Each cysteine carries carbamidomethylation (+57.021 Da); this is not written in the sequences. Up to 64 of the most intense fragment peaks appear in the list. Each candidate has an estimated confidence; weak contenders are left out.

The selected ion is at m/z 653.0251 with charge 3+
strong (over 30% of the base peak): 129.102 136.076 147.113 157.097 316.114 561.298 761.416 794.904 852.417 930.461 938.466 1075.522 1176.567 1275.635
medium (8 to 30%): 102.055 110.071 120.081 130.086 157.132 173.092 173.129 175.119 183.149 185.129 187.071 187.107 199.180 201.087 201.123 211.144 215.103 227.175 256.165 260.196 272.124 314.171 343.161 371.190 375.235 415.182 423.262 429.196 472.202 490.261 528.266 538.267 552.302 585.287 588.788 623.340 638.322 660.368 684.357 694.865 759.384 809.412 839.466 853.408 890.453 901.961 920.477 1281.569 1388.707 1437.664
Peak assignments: 175.119 -> y1 | 375.235 -> y3 | 490.261 -> y4 | 561.298 -> y5 | 660.368 -> y6 | 761.416 -> y7 | 890.453 -> y8 | 227.175 -> b2 | 839.466 -> b9-18 | 199.180 -> a2 | 102.055 -> imm E
Peptide call: LLTASQVSGPIETVADSIR
Assignment confidence: 0.90
Modified residues: none; Formula: C84H145N23O30; Calculated monoisotopic mass: 1956.0528 Da; Error: +0.4 ppm; Precursor neutral mass: 1956.053 Da
Probably mixed in: VGVDAEIVTHEWAEYLK (3+), giving 147.113 -> y1 | 157.097 -> b2 | 256.165 -> b3 | 260.196 -> y2 | 371.190 -> b4 | 423.262 -> y3 | 552.302 -> y4 | 623.340 -> y5 | 684.357 -> b7 | 938.466 -> y7 | 1075.522 -> y8 | 1176.567 -> y9 | 1275.635 -> y10

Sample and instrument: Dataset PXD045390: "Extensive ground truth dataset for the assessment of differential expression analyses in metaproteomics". Peptides were produced with trypsin as the protease. Measured on Orbitrap Exploris 480 (HCD).